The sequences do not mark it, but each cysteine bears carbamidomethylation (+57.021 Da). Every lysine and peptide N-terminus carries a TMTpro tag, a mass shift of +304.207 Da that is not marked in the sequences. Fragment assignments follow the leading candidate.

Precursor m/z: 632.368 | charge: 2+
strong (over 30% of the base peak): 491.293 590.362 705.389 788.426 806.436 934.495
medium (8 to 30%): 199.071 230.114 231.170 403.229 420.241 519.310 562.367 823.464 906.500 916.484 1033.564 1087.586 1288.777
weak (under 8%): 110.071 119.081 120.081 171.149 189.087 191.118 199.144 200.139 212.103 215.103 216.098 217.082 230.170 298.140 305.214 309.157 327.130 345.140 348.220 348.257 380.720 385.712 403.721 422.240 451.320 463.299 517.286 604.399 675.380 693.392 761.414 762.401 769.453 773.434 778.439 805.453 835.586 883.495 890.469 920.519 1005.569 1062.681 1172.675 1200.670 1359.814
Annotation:
231.170	y2+ +VL
773.434	y7+
491.293	b1+ +W
590.362	b2+ +V
705.389	b3+ +D
806.436	b4+ +T
934.495	b5+ +Q
1033.564	b6+ +V
788.426	b4-H2O+
916.484	b5-H2O+
463.299	a1+
562.367	a2+
778.439	a4+
906.500	a5+
1005.569	a6+
171.149	int. VV-CO
189.087	int. DT-CO
199.071	int. DT-H2O
199.144	int. VV
212.103	int. TQ-H2O
215.103	int. VD
217.082	int. DT
230.114	int. TQ
327.130	int. DTQ-H2O
345.140	int. DTQ
305.214	tag ion
Matches:
- WVDTQVVL | almost certain
Intensity explained: 73%
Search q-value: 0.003
Specificity: one end was not made by the enzyme

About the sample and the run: Sampled organism(s): Rattus norvegicus. Experimental condition: material: hippocampus; time: aged (70 weeks old at start); tmt mix: ethanol gavage and water gavage rats; fraction: 3. The sample was digested using trypsin. MS used: Q Exactive HF.